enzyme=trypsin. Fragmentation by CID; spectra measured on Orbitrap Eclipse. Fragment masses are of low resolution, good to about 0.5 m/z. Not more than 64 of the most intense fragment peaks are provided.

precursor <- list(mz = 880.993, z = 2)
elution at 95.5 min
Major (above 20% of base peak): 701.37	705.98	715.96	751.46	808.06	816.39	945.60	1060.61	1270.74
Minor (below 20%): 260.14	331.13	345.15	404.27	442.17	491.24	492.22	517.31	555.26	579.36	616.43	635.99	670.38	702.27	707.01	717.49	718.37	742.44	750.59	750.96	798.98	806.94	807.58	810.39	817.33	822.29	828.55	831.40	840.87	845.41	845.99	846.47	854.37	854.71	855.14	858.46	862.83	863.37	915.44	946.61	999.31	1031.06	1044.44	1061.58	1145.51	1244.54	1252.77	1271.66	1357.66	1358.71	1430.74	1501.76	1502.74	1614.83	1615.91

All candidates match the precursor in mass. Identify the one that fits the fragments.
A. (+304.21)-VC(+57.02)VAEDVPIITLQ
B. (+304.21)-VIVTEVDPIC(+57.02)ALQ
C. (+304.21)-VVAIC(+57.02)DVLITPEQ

Option: B; peptide: (+304.21)-VIVTEVDPIC(+57.02)ALQ. For the b and y ions, the match counts are 6 for A, 21 for B and 5 for C.

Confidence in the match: 99%
Peak labels: 260.14: y2; 331.13: y3; 404.27: b1; 491.24: y4; 492.22: y4 13C; 517.31: b2; 616.43: b3; 701.37: y6; 702.27: y6 13C; 717.49: b4; 718.37: b4 13C; 816.39: y7; 817.33: y7 13C; 828.55: b5-H2O; 846.47: b5; 915.44: y8; 945.60: b6; 946.61: b6 13C; 1044.44: y9; 1060.61: b7; 1061.58: b7 13C; 1145.51: y10; 1244.54: y11; 1252.77: b9-H2O; 1270.74: b9; 1271.66: b9 13C; 1357.66: y12; 1358.71: y12 13C; 1430.74: b10; 1501.76: b11; 1502.74: b11 13C; 1614.83: b12; 1615.91: b12 13C